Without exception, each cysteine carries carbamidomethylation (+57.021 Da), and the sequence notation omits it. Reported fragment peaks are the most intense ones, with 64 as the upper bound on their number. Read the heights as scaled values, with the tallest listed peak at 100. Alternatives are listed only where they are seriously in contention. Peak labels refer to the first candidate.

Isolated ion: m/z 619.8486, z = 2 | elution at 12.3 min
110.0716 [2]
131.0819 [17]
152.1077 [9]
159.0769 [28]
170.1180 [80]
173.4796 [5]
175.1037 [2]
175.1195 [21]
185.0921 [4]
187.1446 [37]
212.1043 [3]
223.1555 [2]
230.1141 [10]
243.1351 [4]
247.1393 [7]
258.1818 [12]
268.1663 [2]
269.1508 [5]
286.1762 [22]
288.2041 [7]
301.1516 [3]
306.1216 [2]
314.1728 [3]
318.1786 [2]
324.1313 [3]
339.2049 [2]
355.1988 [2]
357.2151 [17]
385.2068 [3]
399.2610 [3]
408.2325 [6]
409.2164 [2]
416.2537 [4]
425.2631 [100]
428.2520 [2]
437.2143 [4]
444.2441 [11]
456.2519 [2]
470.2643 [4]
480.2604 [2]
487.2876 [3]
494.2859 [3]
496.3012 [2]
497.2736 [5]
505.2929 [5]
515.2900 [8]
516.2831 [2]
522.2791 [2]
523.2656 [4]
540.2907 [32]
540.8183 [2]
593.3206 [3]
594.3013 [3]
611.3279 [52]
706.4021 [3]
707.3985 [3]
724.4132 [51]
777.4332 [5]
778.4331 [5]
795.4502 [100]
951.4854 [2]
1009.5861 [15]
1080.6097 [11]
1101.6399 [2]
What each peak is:
175.1195 → y1 +R
288.2041 → y2 +I
425.2631 → y3 +H
540.2907 → y4 +D
611.3279 → y5 +A
724.4132 → y6 +I
795.4502 → y7 +A
1009.5861 → y8 +K(+86.04)
505.2929 → y8(2+)
1080.6097 → y9 +A
540.8183 → y9(2+)
159.0769 → b2 +SA
230.1141 → b3 +A
444.2441 → b4 +K(+86.04)
951.4854 → b9
408.2325 → y3-17
522.2791 → y4-18
523.2656 → y4-17
593.3206 → y5-18
594.3013 → y5-17
706.4021 → y6-18
777.4332 → y7-18
212.1043 → b3-18
497.2736 → b5-18
131.0819 → a2
416.2537 → a4
258.1818 → internal AK(+86.04)-28
286.1762 → internal AK(+86.04)
324.1313 → internal ADH
357.2151 → internal AAK(+86.04)
399.2610 → internal K(+86.04)AI
428.2520 → internal AAK(+86.04)A
437.2143 → internal IADH
110.0716 → Imm-H
778.4331 → y7-18 13C
Suggested sequence: SAAK(+86.04)AIADHIR
Confidence in the match: 90%
Could also be: -
Molecular formula: C53H91N17O17
Monoisotopic mass: 1237.6779 Da
Share of listed intensity explained: 74%
Cleavages seen: 9 of 10
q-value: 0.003
Source protein: Malate dehydrogenase, cytoplasmic (Mdh1, P14152)
Protein positions: 245-255
Taxon: Mus musculus

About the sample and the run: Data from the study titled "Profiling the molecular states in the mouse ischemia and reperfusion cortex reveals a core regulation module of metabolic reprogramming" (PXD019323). Organism of origin: Mus musculus. Brain tissue lysed in 8 M urea, reduced, alkylated, trypsin digested; lactylpeptides enriched with pan anti-lactyllysine antibody beads; nanoLC (EASY-nLC 1000, 15 cm C18) on Q Exactive Plus, DDA top 12. Digested with trypsin. Peptides were fragmented with HCD and the spectra were recorded on Q Exactive Plus.